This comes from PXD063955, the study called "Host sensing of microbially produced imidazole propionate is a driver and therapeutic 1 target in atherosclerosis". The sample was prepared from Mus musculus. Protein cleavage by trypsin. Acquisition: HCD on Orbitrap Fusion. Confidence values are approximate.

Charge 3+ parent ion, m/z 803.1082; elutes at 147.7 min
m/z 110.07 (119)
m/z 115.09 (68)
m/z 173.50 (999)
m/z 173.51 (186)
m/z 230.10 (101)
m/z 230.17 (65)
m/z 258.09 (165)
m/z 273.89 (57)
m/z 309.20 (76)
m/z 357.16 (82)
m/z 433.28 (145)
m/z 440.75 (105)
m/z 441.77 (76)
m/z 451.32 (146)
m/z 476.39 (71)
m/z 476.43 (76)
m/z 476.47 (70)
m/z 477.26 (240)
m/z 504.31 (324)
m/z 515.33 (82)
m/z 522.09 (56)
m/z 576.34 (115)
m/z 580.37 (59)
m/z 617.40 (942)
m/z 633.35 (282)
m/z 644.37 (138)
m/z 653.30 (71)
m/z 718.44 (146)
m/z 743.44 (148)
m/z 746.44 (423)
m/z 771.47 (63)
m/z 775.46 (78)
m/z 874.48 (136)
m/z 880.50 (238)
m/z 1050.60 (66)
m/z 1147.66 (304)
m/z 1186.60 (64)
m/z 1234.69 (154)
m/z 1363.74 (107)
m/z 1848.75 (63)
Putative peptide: (tmtpro)-QALPC(cam)VAESPAVHVEVLQR - 99%
Precursor error: +0.6 ppm; Intensity explained: 48%; Organism: Mus musculus; Observed mass: 2406.303 Da; Order not fixed by the main ion series: P4-C5, V6-A7, P10-V12, V16-R19
Fragment ions: 110.07 (Imm-H); 230.10 (int(PC(cam)-CO)); 258.09 (int(PC(cam))); 357.16 (int(PC(cam)V)); 433.28 (b1); 440.75 (y7²⁺); 504.31 (b2); 515.33 (y4); 617.40 (b3); 644.37 (y5); 743.44 (y6); 874.48 (b5); 880.50 (y7); 1147.66 (y10); 1234.69 (y11); 1363.74 (y12)